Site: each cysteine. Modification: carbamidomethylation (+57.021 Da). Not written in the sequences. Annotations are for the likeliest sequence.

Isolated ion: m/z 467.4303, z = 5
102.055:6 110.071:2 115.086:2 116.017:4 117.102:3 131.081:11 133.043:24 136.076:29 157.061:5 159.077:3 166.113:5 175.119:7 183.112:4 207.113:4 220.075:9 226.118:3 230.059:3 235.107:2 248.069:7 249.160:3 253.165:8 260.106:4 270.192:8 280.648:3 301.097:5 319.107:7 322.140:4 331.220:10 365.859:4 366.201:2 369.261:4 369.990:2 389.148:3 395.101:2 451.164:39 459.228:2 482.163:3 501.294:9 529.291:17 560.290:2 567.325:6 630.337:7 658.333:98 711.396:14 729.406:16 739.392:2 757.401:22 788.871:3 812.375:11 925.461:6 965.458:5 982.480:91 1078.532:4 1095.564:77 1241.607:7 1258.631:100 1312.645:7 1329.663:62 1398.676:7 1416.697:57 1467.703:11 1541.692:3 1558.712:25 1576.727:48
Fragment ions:
| m/z | ion |
|---|---|
| 175.12 | y1 +R |
| 331.22 | y2 +R |
| 166.11 | y2 2+ |
| 560.29 | y4 +ND |
| 280.65 | y4 2+ |
| 812.38 | y6 +HD |
| 925.46 | y7 +L |
| 982.48 | y8 +G |
| 1095.56 | y9 +L |
| 365.86 | y9 3+ |
| 1258.63 | y10 +Y |
| 1329.66 | y11 +A |
| 1416.70 | y12 +S |
| 1576.73 | y13 +C |
| 788.87 | y13 2+ |
| 270.19 | b2 +LR |
| 369.26 | b3 +V |
| 529.29 | b4 +C |
| 658.33 | b5 +E |
| 757.40 | b6 +V |
| 965.46 | y8-NH3 |
| 1078.53 | y9-NH3 |
| 1241.61 | y10-NH3 |
| 1312.65 | y11-NH3 |
| 1398.68 | y12-H2O |
| 1558.71 | y13-H2O |
| 253.17 | b2-NH3 |
| 739.39 | b6-H2O |
| 501.29 | a4 |
| 630.34 | a5 |
| 729.41 | a6 |
| 131.08 | int(SA-CO) |
| 159.08 | int(SA) |
| 207.11 | int(AY-CO) |
| 220.08 | int(CS-CO) |
| 230.06 | int(CS-H2O) |
| 235.11 | int(AY) |
| 248.07 | int(CS) |
| 260.11 | int(VC) |
| 301.10 | int(CSA-H2O) |
| 319.11 | int(CSA) |
| 322.14 | int(SAY) |
| 389.15 | int(VCE) |
| 482.16 | int(HDND) |
| 102.06 | E immonium |
| 110.07 | H immonium |
| 133.04 | C(cam) immonium |
| 136.08 | Y immonium |
Best match: LRVCEVCSAYLGLHDNDRR (99%)
Calculated mass: 2332.1165 Da
Precursor mass error: -0.6 ppm
Intensity explained: 89%
Bond coverage: 15 of 18
Order taken from the database: L1-R2, H14-D15, N16-D17

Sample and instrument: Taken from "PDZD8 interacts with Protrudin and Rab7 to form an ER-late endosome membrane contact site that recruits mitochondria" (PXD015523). Sample species: Homo sapiens. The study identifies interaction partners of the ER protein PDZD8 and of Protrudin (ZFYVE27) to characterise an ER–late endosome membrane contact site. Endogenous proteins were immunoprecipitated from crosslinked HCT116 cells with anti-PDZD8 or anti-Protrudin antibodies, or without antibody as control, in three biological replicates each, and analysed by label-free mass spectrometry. Sample conditions: strain: HCT116; material: cells; treatment: DSP crosslinking; extract: immunoprecipitation, on-bead tryptic digest. Digestion protease: trypsin. Acquisition instrument: Q Exactive Plus. Multiply charged fragments may be listed at their singly charged m/z, since the data were charge-deconvoluted.